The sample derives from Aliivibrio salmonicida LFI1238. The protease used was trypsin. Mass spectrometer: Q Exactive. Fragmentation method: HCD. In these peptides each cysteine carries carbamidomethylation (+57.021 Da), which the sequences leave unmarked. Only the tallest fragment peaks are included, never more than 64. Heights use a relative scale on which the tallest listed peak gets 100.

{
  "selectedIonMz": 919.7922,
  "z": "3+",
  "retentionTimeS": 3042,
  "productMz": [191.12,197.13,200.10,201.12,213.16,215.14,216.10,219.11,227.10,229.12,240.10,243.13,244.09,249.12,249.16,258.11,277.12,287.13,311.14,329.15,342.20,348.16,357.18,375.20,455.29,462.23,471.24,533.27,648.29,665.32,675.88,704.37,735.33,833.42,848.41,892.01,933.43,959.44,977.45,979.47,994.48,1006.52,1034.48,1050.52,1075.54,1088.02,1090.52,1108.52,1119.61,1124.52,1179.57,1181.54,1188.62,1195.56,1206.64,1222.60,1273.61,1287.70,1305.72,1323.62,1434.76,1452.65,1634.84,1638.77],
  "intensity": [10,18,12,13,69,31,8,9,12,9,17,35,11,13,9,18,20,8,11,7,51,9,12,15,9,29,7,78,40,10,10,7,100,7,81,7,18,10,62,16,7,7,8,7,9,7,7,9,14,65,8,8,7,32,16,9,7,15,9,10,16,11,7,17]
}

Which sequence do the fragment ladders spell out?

Since the precursor at m/z 919.7922 has charge 3+, its neutral mass is 2756.355 Da.

For the y series, read from the C-terminus and start from water plus a proton (19.018):
y ion 375.20: +356.18 = a gap, left open
y ion 462.23: +87.03 = S
y ion 533.27: +71.04 = A
y ion 648.29: +115.02 = D
y ion 735.33: +87.04 = S
y ion 848.41: +113.08 = L/I
y ion 977.45: +129.04 = E
y ion 1124.52: +147.07 = F
y ion 1195.56: +71.04 = A
y ion 1323.62: +128.06 = Q
y ion 1452.65: +129.03 = E
y ion 1638.77: +186.12 = a gap that could be S + V
Delta mass, final y ion to intact peptide (MH+): 1118.59 = a gap, left open

b ions read from the N-terminal end; the starting point is a proton (1.007):
b2 213.16: +212.15 = a gap that could be L/I + V
b3 342.20: +129.04 = E
b4 455.29: +113.09 = L/I
b ion 1006.52: +551.23 = a gap, left open
b ion 1119.61: +113.09 = L/I
b ion 1206.64: +87.03 = S
b ion 1434.76: +228.12 = a gap that could be D + L/I, or E + V

From b 1206.64, y 1452.65 and the neutral mass: 99.08 = V

Result: [gap 212.15]EL[gap 551.23]LSVEQAFELSDAS[gap 356.18], incomplete where a mass is shown. Read L as L or I.

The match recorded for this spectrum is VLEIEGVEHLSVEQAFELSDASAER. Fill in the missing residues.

- VL: calculated 212.152, observed 212.15
- EGVEH: calculated 551.234, observed 551.23
- AER: calculated 356.181, observed 356.18
Whole peptide: calculated 2756.350 Da, measured 2756.355.

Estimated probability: 99%
Peak identities: 191.12 = internal AF-CO, 200.10 = internal QA, 201.12 = internal LS, 213.16 = b2, 215.14 = internal LE-CO, 219.11 = internal AF, 229.12 = internal VE, 240.10 = internal EQ-H2O, 243.13 = internal LE, 249.12 = internal FE-CO, 258.11 = internal EQ, 277.12 = internal FE, 287.13 = y2-NH3, 311.14 = internal EQA-H2O, 329.15 = internal EQA, 342.20 = b3, 348.16 = internal AFE, 357.18 = internal VEQ, 375.20 = y3, 455.29 = b4, 462.23 = y4, 533.27 = y5, 648.29 = y6, 735.33 = y7, 848.41 = y8, 959.44 = y9-H2O, 977.45 = y9, 1006.52 = b9, 1119.61 = b10, 1124.52 = y10, 1188.62 = b11-H2O, 1195.56 = y11, 1206.64 = b11, 1287.70 = b12-H2O, 1323.62 = y12, 1434.76 = b13, 1452.65 = y13, 1638.77 = y15